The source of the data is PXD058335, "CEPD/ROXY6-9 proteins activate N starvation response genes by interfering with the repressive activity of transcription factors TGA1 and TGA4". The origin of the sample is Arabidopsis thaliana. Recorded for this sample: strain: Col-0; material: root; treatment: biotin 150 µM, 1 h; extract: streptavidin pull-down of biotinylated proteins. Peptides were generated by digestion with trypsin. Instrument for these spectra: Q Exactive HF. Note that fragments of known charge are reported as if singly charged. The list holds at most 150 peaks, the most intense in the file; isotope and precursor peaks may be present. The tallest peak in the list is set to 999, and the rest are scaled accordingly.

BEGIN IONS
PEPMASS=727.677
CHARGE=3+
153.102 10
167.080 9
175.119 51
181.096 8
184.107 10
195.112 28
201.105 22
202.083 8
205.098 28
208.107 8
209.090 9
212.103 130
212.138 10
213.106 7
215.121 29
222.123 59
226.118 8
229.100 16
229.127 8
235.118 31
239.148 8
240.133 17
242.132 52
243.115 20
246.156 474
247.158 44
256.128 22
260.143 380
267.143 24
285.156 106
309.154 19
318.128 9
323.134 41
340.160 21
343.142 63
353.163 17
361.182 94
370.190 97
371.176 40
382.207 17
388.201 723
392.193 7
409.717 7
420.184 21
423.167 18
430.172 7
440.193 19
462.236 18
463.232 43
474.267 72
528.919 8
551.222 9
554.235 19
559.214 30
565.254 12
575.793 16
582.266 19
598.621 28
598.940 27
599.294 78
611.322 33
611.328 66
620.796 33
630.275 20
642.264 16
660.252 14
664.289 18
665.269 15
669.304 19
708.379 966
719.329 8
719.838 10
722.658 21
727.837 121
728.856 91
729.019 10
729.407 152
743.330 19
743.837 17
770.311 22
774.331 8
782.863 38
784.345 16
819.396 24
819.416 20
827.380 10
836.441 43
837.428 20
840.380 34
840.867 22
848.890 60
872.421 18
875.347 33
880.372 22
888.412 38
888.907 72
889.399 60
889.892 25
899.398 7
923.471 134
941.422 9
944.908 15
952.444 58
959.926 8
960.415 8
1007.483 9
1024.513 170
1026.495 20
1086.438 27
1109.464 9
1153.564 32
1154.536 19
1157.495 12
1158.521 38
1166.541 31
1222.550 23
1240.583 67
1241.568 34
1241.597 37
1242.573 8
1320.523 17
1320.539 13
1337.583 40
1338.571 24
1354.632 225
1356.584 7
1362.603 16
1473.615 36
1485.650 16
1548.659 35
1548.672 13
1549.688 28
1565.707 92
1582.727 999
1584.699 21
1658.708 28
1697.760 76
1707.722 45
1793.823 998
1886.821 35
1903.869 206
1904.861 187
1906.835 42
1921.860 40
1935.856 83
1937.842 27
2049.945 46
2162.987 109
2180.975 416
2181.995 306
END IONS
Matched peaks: y1 175.119, y3(2+) 181.096, internal PN-CO 184.107, internal PM-CO 201.105, internal NS 202.083, internal PN 212.103, internal PN+i 213.106, internal QP 226.118, internal PM 229.100, y2-NH3 229.127, internal PH 235.118, b2-H2O 242.132, b2-NH3 243.115, y2 246.156, y2+i 247.158, b2 260.143, internal PNP 309.154, internal SET 318.128, b6-NH3(2+) 340.160, internal NPM 343.142, y3 361.182, b3-H2O 370.190, b3-NH3 371.176, b3 388.201, y7-H2O(2+) 409.717, internal PMNS 430.172, internal PNPM 440.193, y8(2+) 462.236, internal PHLD 463.232, y4 474.267, internal PNPMN 554.235, internal PMNSE 559.214, b5-NH3 582.266, b5 599.294, y5 611.328, y11(2+) 620.796, b12-H2O(2+) 664.289, y12-NH3(2+) 669.304, y6 708.379, y13(2+) 743.330, y13(2+)+i 743.837, y14-H2O(2+) 782.863, y7-NH3 819.416, b7 827.380, y7 836.441, y15-NH3(2+) 840.380, y15(2+) 848.890, y16-H2O(2+) 888.412, y16-NH3(2+) 888.907, y8 923.471, b8 941.422, y17-H2O(2+) 952.444, b17-NH3(2+) 959.926, y9-NH3 1007.483, y9 1024.513, y10 1153.564, b10 1157.495, y11 1240.583, y11+i 1241.597, y12-NH3 1337.583, y12 1354.632, y13 1485.650, y14-NH3 1565.707, y14 1582.727, y16 1793.823, y17-H2O 1903.869, y17-H2O+i 1904.861, y17 1921.860, b17 1935.856, y18 2049.945
Shortlist: {"MKQPNPMNSETSQPHLDAR": 0.99}
Molecular formula: C89H145N29O31S2; Monoisotopic mass: 2180.0103 Da; Cleavages seen: 18 of 18; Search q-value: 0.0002